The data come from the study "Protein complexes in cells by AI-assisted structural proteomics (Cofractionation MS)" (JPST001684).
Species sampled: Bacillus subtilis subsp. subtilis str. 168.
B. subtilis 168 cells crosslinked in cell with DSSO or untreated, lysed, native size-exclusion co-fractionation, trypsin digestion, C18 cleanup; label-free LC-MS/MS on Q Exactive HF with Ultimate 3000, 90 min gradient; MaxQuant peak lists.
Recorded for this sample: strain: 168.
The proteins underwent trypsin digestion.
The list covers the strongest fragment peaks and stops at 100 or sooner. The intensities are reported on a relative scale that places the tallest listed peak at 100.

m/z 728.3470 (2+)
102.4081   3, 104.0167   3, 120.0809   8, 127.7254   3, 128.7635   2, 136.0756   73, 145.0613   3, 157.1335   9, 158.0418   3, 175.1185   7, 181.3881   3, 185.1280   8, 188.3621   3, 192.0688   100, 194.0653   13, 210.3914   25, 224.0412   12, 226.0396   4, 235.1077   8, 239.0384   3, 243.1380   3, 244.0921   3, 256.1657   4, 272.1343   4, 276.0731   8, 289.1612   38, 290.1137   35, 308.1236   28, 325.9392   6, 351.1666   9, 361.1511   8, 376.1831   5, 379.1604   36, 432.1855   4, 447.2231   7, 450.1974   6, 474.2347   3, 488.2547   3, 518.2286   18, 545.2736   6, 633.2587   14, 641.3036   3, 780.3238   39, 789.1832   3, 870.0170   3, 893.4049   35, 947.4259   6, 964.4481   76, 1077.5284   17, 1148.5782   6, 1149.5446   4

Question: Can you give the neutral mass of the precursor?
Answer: The expression (m/z − 1.00728) × 2 evaluates to 1454.679 Da.

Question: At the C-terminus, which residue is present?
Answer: Arginine, symbol R.

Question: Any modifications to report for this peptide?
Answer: No modification to report.

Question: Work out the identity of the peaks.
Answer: 120.0809 [Imm-F] | 136.0756 [Imm-Y] | 145.0613 [b2] | 157.1335 [int AI-28] | 175.1185 [y1] | 185.1280 [int AI] | 235.1077 [int YA] | 256.1657 [int AIA] | 272.1343 [y2-17] | 289.1612 [y2] | 290.1137 [b3-18] | 308.1236 [b3] | 351.1666 [a4] | 361.1511 [b4-18] | 376.1831 [int LFD] | 379.1604 [b4] | 447.2231 [int ALFD] | 474.2347 [b5-18] | 518.2286 [y4] | 545.2736 [b6-18] | 633.2587 [y5] | 780.3238 [y6] | 893.4049 [y7] | 947.4259 [y8-17] | 964.4481 [y8] | 1077.5284 [y9] | 1148.5782 [y10]

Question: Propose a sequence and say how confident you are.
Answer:
1. GSYAIALFDNDNR, 99%

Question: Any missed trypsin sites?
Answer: There are none.